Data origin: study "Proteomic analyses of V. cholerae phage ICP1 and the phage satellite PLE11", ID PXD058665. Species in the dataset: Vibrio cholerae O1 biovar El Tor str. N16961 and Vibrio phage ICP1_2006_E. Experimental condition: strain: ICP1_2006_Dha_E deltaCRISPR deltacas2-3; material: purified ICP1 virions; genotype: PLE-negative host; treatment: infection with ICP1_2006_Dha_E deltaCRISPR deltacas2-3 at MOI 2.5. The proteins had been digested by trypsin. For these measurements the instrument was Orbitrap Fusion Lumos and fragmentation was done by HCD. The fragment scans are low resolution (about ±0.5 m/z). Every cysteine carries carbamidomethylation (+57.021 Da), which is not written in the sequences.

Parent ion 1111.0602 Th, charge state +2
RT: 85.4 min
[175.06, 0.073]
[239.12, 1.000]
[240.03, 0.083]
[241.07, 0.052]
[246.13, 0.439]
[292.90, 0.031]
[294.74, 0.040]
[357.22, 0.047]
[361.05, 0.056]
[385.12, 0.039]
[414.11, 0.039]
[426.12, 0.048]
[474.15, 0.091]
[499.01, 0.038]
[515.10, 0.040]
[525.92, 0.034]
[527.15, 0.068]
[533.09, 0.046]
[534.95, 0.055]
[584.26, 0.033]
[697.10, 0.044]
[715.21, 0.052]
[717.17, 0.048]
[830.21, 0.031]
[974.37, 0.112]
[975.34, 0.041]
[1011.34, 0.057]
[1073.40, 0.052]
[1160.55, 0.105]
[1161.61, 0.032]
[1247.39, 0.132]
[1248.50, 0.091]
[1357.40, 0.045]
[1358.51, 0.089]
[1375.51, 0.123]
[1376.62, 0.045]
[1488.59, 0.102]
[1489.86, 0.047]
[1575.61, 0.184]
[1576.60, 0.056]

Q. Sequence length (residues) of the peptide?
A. The peptide has 22 residues.

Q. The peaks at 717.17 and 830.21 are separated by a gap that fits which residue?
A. The difference is 113.04, which corresponds to leucine or isoleucine (L/I), residue mass 113.08.

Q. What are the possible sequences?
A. DTTGTGLSLQSSVSGIQDIDAR
Estimated probability: 0.99

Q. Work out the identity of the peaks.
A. y1 = 175.06 | y2 = 246.13 | y3 = 361.05 | y4 = 474.15 | b6-18 = 515.10 | b6 = 533.09 | b8-18 = 715.21 | y6 = 717.17 | y7 = 830.21 | y9 or b10 = 974.37 | y10 = 1073.40 | y11 = 1160.55 | y11+i = 1161.61 | y12 or b13 = 1247.39 | y13-18 = 1357.40 | y13-17 = 1358.51 | y13 = 1375.51 | y13+i = 1376.62 | y14 = 1488.59 | y15 = 1575.61 | y15+i = 1576.60

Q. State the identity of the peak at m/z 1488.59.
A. mz=1488.59; ion=y14; description=the last 14 residues (LQSSVSGIQDIDAR), charge 1+

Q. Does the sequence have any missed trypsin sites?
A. It has none.

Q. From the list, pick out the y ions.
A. y1, y2, y3, y4, y6, y7, y10, y11, y13, y14 and y15.

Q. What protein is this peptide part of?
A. Uncharacterized protein ORF127 (ORF127, F1D1F0, Vibrio phage), residues 194 to 215.